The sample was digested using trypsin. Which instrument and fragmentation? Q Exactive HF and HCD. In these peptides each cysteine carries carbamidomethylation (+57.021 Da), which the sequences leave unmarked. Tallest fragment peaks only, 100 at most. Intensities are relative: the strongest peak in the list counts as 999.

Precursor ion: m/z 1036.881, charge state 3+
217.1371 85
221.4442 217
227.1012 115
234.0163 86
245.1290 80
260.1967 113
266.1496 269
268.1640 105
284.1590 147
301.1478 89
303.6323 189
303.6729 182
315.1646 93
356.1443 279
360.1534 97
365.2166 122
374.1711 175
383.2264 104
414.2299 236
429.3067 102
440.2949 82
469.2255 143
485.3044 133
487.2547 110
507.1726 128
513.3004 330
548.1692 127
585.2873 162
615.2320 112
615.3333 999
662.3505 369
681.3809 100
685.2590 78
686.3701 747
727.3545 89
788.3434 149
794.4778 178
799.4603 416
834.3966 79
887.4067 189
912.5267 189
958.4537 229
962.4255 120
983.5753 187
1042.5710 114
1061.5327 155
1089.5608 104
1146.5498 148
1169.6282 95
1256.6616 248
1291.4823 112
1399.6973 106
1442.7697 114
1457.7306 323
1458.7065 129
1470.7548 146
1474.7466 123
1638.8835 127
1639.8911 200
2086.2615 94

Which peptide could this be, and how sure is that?
VVSNLPAITM(ox)EEVAPVSVSDAALLAPEEIK (0.99)

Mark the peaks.
internal PE = 227.1012, y2 = 260.1967, internal PVS-H2O = 266.1496, b3-H2O = 268.1640, internal PVS = 284.1590, internal VSN = 301.1478, internal SNL = 315.1646, internal PEE = 356.1443, internal PAIT = 383.2264, internal PEEI = 469.2255, a5 = 485.3044, internal TM(ox)EE = 507.1726, b5 = 513.3004, internal PVSVSD = 585.2873, y5 = 615.3333, b7 = 681.3809, y6 = 686.3701, b8 = 794.4778, y7 = 799.4603, y8 = 912.5267, y9 = 983.5753, b10 = 1042.5710, y11 = 1169.6282, y12 = 1256.6616, b13 = 1399.6973, y14 = 1442.7697, b14 = 1470.7548, y16 = 1638.8835, y16 13C = 1639.8911

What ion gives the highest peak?
Assignment for m/z 615.3333: y5, i.e. the last 5 residues (PEEIK), charge 1+.

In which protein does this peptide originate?
U3 small nucleolar ribonucleoprotein protein MPP10 (MPHOSPH10, O00566, Homo sapiens), residues 526 to 555.

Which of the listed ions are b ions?
b5, b7, b8, b10, b13 and b14.

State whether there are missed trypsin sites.
None.